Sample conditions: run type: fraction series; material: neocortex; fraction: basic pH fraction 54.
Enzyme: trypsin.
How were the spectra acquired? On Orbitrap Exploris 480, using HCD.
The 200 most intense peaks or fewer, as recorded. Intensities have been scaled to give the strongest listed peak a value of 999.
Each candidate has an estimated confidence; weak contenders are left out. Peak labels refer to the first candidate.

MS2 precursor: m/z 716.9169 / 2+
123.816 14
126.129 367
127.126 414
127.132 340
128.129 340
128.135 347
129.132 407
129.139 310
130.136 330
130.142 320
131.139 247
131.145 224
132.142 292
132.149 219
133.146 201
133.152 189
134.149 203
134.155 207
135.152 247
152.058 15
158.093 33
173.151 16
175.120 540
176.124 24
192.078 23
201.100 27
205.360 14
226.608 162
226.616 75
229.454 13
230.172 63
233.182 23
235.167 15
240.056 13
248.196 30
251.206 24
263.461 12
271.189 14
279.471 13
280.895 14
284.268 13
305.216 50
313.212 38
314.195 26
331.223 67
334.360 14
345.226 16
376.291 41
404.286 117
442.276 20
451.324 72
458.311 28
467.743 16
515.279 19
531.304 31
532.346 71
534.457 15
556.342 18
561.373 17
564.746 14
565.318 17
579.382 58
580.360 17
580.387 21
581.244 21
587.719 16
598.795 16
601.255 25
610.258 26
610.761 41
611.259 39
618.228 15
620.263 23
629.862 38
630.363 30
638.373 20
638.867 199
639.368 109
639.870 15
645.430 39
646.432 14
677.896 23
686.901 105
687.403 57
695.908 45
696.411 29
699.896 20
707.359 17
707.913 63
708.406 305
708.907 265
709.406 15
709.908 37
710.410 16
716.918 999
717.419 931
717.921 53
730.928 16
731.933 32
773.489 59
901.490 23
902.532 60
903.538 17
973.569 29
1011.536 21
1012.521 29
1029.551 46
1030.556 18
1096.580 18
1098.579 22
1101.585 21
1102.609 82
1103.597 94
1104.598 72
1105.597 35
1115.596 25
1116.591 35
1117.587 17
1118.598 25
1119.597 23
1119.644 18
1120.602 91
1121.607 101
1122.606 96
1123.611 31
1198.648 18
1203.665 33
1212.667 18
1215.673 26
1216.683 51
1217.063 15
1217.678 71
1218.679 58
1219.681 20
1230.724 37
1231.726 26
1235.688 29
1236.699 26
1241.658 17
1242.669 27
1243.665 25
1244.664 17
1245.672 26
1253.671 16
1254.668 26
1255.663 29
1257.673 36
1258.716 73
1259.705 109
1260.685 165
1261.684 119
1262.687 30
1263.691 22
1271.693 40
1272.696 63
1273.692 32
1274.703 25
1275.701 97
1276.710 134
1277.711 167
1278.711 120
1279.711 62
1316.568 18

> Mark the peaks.
175.120 y1
331.223 y2
531.304 y4
901.490 y7
1029.551 y8
515.279 y8++
404.286 b1
532.346 b2
645.430 b3
773.489 b4
902.532 b5
973.569 b6
1102.609 b7
1258.716 b8
629.862 b8++
158.093 y1-NH3
313.212 y2-H2O
314.195 y2-NH3
1011.536 y8-H2O
1012.521 y8-NH3
376.291 a1
1230.724 a8
707.913 precursor-H2O++
708.406 precursor-NH3++
716.918 precursor++
305.216 tag ion
126.129 reporter ion
127.126 reporter ion
127.132 reporter ion
128.129 reporter ion
128.135 reporter ion
129.132 reporter ion
129.139 reporter ion
130.136 reporter ion
130.142 reporter ion
131.139 reporter ion
131.145 reporter ion
132.142 reporter ion
132.149 reporter ion
133.146 reporter ion
133.152 reporter ion
134.149 reporter ion
134.155 reporter ion
135.152 reporter ion
176.124 y1 iso1
630.363 b8++ iso1
646.432 b3 iso1
708.907 precursor-NH3++ iso1
709.406 precursor-NH3++ iso2
717.419 precursor++ iso1
717.921 precursor++ iso2
903.538 b5 iso1
1030.556 y8 iso1
1231.726 a8 iso1

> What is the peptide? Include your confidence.
(tmtpro)-VQLQEAERR
Conf.: 99%
Lower-ranked matches: n/a

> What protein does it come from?
Kinectin (Ktn1, Q61595), residues 491 to 499.